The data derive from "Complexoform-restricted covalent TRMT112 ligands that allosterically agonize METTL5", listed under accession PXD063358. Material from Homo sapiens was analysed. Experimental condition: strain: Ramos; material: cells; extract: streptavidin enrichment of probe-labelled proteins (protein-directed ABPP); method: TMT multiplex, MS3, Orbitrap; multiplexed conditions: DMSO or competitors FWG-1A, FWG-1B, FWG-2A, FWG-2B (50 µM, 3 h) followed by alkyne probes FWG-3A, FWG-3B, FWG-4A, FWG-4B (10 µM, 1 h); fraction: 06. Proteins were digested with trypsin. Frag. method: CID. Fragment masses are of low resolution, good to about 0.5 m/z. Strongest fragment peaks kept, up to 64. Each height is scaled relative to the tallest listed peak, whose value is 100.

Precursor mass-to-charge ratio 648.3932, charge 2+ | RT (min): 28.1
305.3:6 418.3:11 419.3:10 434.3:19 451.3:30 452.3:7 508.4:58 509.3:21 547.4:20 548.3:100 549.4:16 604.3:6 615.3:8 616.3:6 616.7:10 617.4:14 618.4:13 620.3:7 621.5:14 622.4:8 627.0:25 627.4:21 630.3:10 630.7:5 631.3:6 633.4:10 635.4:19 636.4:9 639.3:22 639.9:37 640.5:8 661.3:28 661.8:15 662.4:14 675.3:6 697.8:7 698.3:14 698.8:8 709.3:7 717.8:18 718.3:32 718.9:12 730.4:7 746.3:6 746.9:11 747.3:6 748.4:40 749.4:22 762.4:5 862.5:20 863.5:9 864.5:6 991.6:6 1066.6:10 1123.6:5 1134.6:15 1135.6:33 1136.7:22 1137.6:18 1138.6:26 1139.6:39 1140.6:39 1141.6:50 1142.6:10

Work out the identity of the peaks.
y1 +K(+304.21) (451.3); y2 +P (548.3); y3 +I (661.3); y6 +GGS (862.5); b1 +(+304.21)-E (434.3); b4 +GGS (635.4); b4-18 (617.4); b5-18 (730.4); y4 or b5 (748.4); precursor-18^2 (639.3); y1 M+1 (452.3); y2 M+1 (549.4); b4 M+1 (636.4); y6 M+1 (863.5)

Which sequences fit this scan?
1. (+304.21)-EGGSIPK(+304.21) (high)

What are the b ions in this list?
b1 and b4.

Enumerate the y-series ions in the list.
y1, y2, y3 and y6.

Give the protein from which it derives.
Histone-lysine N-methyltransferase SETD5 (SETD5, Q9C0A6), residues 1177 to 1183.

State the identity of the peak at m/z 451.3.
The peak at m/z 451.3 is the ion y1, which here means the last residue (K), charge 1+.